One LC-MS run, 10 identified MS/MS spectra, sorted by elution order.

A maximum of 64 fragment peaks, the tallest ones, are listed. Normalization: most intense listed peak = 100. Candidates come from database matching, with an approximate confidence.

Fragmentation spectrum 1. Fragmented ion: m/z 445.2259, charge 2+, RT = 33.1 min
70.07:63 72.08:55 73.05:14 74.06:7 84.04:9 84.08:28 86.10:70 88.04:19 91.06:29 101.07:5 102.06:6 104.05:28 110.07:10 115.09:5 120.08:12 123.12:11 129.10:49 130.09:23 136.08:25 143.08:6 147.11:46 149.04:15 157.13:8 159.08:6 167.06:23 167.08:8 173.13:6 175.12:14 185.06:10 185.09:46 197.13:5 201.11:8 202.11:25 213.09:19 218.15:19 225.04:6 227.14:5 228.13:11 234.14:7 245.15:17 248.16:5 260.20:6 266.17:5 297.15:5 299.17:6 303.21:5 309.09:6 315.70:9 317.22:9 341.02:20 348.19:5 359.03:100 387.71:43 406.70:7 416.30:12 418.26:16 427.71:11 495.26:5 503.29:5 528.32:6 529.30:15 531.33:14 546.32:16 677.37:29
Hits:
#1 DPMQTGIK, probability 99%
Modifications: none | Share of listed intensity explained: 49% | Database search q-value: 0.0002 | Precursor neutral mass: 888.437 Da
Fragment annotation: 70.07 -> imm. P; 74.06 -> imm. T; 84.04 -> imm. Q-17; 84.08 -> imm. K-17; 86.10 -> imm. L/I; 88.04 -> a1; 101.07 -> imm. Q; 104.05 -> imm. M; 129.10 -> y1-18; 130.09 -> y1-17; 147.11 -> y1; 185.09 -> a2; 213.09 -> b2; 260.20 -> y2; 317.22 -> y3; 387.71 -> y7^2; 418.26 -> y4; 528.32 -> y5-18; 529.30 -> y5-17; 546.32 -> y5; 677.37 -> y6

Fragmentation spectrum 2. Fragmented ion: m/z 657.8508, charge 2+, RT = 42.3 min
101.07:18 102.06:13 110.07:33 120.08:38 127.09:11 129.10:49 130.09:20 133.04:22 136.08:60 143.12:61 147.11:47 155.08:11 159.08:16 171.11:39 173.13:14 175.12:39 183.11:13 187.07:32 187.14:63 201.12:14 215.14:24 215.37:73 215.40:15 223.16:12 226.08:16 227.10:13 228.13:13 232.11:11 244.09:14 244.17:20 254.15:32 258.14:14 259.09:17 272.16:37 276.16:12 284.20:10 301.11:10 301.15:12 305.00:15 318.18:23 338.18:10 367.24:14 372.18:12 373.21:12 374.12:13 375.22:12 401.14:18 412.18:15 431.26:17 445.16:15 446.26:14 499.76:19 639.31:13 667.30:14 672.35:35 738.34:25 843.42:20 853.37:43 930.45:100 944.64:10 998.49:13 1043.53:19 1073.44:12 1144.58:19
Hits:
#1 AVTISGNPEAVEK, probability 99%
Modifications: none | Share of listed intensity explained: 39% | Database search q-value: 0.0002 | Precursor neutral mass: 1313.687 Da
Fragment annotation: 102.06 -> imm. E; 129.10 -> y1-18; 130.09 -> y1-17; 143.12 -> a2; 147.11 -> y1; 171.11 -> b2; 244.17 -> a3; 254.15 -> b3-18; 258.14 -> y2-18; 272.16 -> b3; 276.16 -> y2; 367.24 -> b4-18; 375.22 -> y3; 412.18 -> internal NPEA; 446.26 -> y4; 672.35 -> y6; 843.42 -> y8; 930.45 -> y9; 1043.53 -> y10; 1144.58 -> y11
Probable second peptide in the scan: ENGYDASEFER/2 at m/z 658.77, with 175.12 -> y1; 244.09 -> b2; 301.11 -> b3; 667.30 -> y5; 738.34 -> y6; 853.37 -> y7; 1073.44 -> y9

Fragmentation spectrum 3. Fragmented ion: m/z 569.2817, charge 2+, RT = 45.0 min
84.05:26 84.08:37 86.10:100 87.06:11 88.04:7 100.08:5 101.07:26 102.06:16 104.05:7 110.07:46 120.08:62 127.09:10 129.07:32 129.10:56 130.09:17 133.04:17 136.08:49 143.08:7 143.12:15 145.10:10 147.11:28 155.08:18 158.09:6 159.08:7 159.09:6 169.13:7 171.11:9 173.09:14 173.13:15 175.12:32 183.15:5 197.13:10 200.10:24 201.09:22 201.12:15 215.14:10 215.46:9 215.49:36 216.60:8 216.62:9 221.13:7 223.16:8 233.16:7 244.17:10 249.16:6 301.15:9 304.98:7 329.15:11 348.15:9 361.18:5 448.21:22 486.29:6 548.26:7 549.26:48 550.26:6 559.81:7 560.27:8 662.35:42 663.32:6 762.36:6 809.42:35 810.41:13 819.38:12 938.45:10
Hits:
#1 GAAEFITSGER, probability 99%
Modifications: none | Share of listed intensity explained: 47% | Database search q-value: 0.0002 | Precursor neutral mass: 1136.549 Da
Fragment annotation: 84.05 -> imm. E-18; 86.10 -> imm. L/I; 101.07 -> a2; 102.06 -> imm. E; 120.08 -> imm. F; 129.07 -> b2; 143.08 -> internal AA; 158.09 -> y1-17; 173.09 -> internal AE-28; 175.12 -> y1; 197.13 -> internal IT-18; 200.10 -> b3; 201.09 -> internal AE; 215.14 -> internal IT; 301.15 -> a4; 329.15 -> b4; 361.18 -> y3; 549.26 -> y5; 560.27 -> p-18^2; 662.35 -> y6; 809.42 -> y7

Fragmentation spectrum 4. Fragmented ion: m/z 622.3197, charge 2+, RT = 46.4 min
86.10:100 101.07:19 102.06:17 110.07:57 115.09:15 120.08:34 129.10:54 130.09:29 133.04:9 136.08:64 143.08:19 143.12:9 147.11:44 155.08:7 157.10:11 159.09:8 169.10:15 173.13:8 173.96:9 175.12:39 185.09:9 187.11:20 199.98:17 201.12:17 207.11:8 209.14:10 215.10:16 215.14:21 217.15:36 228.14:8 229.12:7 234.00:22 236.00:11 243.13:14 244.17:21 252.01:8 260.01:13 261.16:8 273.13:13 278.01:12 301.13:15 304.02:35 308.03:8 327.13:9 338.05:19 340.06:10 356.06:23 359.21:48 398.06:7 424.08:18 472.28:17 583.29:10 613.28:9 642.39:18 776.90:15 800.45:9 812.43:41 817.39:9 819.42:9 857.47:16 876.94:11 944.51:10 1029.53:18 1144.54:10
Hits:
#1 VDGDGGTGLIPSR, probability 99%
Modifications: none | Share of listed intensity explained: 25% | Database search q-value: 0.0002 | Precursor neutral mass: 1242.625 Da
Fragment annotation: 86.10 -> imm. L/I; 175.12 -> y1; 187.11 -> a2; 215.10 -> b2; 359.21 -> y3; 472.28 -> y4; 642.39 -> y6; 800.45 -> y8; 857.47 -> y9; 1029.53 -> y11; 1144.54 -> y12

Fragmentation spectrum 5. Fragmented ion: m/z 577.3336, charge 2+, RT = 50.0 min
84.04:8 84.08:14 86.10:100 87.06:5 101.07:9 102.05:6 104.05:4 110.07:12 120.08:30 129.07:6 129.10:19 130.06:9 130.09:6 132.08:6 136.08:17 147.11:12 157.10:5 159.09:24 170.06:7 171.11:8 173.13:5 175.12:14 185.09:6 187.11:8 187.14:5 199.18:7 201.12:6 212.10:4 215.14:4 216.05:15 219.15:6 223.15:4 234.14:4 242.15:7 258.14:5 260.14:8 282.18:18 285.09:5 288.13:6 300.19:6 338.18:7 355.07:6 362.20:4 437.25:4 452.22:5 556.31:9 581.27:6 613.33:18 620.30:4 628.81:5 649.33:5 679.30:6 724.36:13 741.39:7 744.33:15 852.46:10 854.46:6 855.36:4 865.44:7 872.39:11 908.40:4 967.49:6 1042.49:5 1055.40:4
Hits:
#1 VSLIQGPPGTGK, probability 99%
Modifications: none | Share of listed intensity explained: 40% | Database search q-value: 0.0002 | Precursor neutral mass: 1152.653 Da
Fragment annotation: 84.04 -> imm. Q-17; 84.08 -> imm. K-17; 86.10 -> imm. L/I; 101.07 -> imm. Q; 129.10 -> y1-18; 130.09 -> y1-17; 147.11 -> y1; 187.11 -> b2; 282.18 -> b3-18; 300.19 -> b3; 556.31 -> y6; 613.33 -> y7; 724.36 -> y8-17; 741.39 -> y8

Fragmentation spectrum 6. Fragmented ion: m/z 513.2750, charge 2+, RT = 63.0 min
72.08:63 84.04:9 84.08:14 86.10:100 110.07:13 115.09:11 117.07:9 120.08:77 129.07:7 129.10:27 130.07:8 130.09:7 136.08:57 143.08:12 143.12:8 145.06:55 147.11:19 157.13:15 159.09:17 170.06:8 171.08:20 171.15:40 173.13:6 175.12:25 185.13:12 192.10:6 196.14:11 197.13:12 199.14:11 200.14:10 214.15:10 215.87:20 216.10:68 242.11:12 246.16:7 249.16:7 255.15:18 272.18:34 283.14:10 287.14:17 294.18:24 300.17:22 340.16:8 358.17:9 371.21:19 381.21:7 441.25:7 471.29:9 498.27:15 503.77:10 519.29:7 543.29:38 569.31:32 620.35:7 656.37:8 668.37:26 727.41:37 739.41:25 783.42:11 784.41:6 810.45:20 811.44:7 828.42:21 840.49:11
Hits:
#1 SGAAAVAGFFK, probability 99%
Modifications: none | Share of listed intensity explained: 41% | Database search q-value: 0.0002 | Precursor neutral mass: 1024.535 Da
Fragment annotation: 72.08 -> imm. V; 84.08 -> imm. K-17; 117.07 -> a2; 120.08 -> imm. F; 129.10 -> y1-18; 130.09 -> y1-17; 145.06 -> b2; 147.11 -> y1; 216.10 -> b3; 287.14 -> b4; 294.18 -> y2; 340.16 -> b5-18; 358.17 -> b5; 441.25 -> y3; 498.27 -> y4; 569.31 -> y5; 668.37 -> y6; 739.41 -> y7; 810.45 -> y8

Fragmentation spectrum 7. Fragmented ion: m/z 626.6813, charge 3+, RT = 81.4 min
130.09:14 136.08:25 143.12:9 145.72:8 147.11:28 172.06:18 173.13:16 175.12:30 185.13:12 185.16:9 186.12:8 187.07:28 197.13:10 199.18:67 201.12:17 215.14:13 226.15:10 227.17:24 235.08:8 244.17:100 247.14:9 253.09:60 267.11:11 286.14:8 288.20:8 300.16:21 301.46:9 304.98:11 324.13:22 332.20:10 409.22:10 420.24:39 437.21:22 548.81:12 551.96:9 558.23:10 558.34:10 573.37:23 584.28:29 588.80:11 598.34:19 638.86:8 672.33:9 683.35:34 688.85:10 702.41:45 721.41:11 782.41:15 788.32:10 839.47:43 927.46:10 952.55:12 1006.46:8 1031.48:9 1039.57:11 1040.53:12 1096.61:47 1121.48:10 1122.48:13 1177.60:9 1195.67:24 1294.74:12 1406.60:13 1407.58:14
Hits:
#1 HDALFVVGSLHEALTLR, probability 99%
Modifications: none | Share of listed intensity explained: 59% | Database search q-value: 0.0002 | Precursor neutral mass: 1877.022 Da
Fragment annotation: 173.13 -> internal SL-28; 175.12 -> y1; 185.13 -> internal AL; 186.12 -> y3-18^2; 187.07 -> internal DA; 197.13 -> internal LT-18; 201.12 -> internal SL; 215.14 -> internal LT; 235.08 -> b2-18; 247.14 -> internal FV; 253.09 -> b2; 267.11 -> internal HE; 288.20 -> y2; 300.16 -> internal DAL; 324.13 -> b3; 332.20 -> internal ALF; 409.22 -> a4; 420.24 -> y7^2; 437.21 -> b4; 548.81 -> y10^2; 573.37 -> y5; 584.28 -> b5; 588.80 -> b11^2; 598.34 -> y11^2; 683.35 -> b6; 688.85 -> b13^2; 702.41 -> y6; 721.41 -> y13^2; 782.41 -> b7; 839.47 -> y7; 952.55 -> y8; 1039.57 -> b10; 1096.61 -> y10; 1195.67 -> y11; 1294.74 -> y12

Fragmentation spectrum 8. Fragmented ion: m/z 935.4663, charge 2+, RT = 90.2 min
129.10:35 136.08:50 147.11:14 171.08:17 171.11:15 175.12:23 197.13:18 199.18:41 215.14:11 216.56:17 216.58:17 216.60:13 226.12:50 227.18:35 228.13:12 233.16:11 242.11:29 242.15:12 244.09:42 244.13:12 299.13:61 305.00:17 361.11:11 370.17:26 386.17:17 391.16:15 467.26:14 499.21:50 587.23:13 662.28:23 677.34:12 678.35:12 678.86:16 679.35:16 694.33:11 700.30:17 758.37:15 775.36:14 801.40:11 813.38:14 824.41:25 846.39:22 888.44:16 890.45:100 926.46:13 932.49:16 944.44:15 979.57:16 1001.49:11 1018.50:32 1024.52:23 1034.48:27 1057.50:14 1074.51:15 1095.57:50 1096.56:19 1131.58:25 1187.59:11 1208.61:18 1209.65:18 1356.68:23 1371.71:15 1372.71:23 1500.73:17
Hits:
#1 [Acetyl]-AGAGAEYLASIFGTEKDK, probability 99%
Modifications: acetylation on the N-terminus | Share of listed intensity explained: 36% | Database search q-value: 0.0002 | Precursor neutral mass: 1868.918 Da
Fragment annotation: 129.10 -> y1-18; 136.08 -> imm. Y; 147.11 -> y1; 171.08 -> b2; 242.11 -> b3; 244.13 -> y2-18; 299.13 -> b4; 370.17 -> b5; 499.21 -> b6; 662.28 -> b7; 677.34 -> y6; 775.36 -> b8; 824.41 -> y7; 846.39 -> b9; 926.46 -> p-18^2; 1024.52 -> y9; 1095.57 -> y10; 1371.71 -> y12; 1372.71 -> y12 13C

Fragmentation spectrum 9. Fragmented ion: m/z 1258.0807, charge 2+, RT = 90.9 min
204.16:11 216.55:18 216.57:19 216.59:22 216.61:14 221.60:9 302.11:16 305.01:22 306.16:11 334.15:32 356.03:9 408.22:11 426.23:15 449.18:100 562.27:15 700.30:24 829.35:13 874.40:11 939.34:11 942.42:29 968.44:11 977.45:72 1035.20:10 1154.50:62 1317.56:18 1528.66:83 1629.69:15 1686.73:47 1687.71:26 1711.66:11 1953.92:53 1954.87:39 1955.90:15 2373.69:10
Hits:
#1 FWDLPGIGTPNYPDLETYC[Carbamidomethyl]EK, probability 99%
Modifications: carbamidomethylation on C19 | Share of listed intensity explained: 68% | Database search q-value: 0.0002 | Precursor neutral mass: 2514.147 Da
Fragment annotation: 302.11 -> internal WD; 306.16 -> a2; 334.15 -> b2; 426.23 -> internal PGIGT; 449.18 -> b3; 562.27 -> b4; 700.30 -> y5; 942.42 -> y7; 968.44 -> y17-18^2; 977.45 -> y17^2; 1154.50 -> y9; 1317.56 -> y10; 1528.66 -> y12; 1629.69 -> y13; 1686.73 -> y14; 1953.92 -> y17

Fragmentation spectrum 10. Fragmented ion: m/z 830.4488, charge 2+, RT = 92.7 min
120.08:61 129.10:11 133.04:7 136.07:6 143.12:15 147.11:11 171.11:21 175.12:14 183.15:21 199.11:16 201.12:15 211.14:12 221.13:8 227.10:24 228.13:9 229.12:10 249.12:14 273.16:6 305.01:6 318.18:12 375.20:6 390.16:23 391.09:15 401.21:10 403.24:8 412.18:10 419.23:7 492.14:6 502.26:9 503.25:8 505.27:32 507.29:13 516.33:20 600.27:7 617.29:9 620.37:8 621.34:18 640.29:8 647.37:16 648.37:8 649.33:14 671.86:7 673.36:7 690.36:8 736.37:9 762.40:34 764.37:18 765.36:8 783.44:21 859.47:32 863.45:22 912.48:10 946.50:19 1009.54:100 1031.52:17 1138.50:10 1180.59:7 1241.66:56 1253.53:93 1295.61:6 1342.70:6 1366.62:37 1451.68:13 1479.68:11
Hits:
#1 AVFTPINNLESLWR, probability 90%
Modifications: none | Share of listed intensity explained: 23% | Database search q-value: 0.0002 | Precursor neutral mass: 1658.883 Da
Fragment annotation: 120.08 -> imm. F; 143.12 -> a2; 171.11 -> b2; 175.12 -> y1; 318.18 -> b3; 401.21 -> b4-18; 419.23 -> b4; 621.34 -> y10^2; 671.86 -> y11^2; 690.36 -> y5; 1031.52 -> y8; 1241.66 -> y10; 1342.70 -> y11
Probable second peptide in the scan: RVFIMDTC[Carbamidomethyl]DDLIPEYLNFVK/3 at m/z 830.08, with 147.11 -> y1; 403.24 -> b3; 507.29 -> y4; 516.33 -> b4; 620.37 -> y5; 647.37 -> b5; 762.40 -> b6; 783.44 -> y6; 863.45 -> b7; 912.48 -> y7; 1009.54 -> y8; 1138.50 -> b9; 1253.53 -> b10; 1366.62 -> b11

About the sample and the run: For digestion, trypsin was used. Mass spectrometer Q Exactive HF-X, fragmentation HCD.